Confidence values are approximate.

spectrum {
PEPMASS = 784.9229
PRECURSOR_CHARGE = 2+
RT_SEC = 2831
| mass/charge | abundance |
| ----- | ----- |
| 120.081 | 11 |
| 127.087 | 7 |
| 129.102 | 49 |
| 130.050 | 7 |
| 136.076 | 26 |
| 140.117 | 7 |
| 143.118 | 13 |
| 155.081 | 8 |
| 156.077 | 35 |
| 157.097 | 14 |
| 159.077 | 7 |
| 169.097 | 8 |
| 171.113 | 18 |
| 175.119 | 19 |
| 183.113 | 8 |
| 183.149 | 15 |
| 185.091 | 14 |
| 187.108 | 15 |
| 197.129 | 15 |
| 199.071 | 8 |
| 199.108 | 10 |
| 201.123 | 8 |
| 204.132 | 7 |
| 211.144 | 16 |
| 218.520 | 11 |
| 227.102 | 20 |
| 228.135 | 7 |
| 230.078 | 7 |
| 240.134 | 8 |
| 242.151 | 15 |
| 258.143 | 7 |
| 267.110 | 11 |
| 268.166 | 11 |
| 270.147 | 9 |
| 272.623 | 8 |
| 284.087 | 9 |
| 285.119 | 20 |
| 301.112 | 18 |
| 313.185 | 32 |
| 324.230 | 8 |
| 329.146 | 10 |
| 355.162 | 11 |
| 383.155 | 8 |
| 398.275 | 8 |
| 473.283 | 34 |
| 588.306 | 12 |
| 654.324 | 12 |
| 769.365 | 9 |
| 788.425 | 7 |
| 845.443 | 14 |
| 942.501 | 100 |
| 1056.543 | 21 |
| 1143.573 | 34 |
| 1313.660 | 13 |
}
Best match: AALGLSNPGTVDNIAR
Probability correct: 0.99
Modified residues: none | Elemental formula: C66H113N21O23 | Monoisotopic mass: 1567.8318 Da | Intensity explained: 37% | Bond coverage: 9 of 15 | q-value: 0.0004 | Precursor neutral mass: 1567.831 Da | Residues whose order the peaks leave open: A1-G4, T10-V11, N13-A15
Fragment annotation: y1 (175.119) | internal-GLS-H2O (240.134) | internal-ALG (242.151) | internal-GLS (258.143) | b4 (313.185) | internal-VDN (329.146) | y4 (473.283) | y5 (588.306) | y7 (788.425) | y8 (845.443) | y9 (942.501) | y10 (1056.543) | y11 (1143.573)

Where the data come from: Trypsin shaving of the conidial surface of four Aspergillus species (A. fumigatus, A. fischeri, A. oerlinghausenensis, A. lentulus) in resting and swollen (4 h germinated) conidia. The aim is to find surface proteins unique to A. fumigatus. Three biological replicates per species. Sample details: material: conidial surface peptides (trypsin shaving); medium: potato dextrose agar. The proteins underwent trypsin digestion. The measurements were made on Q Exactive HF.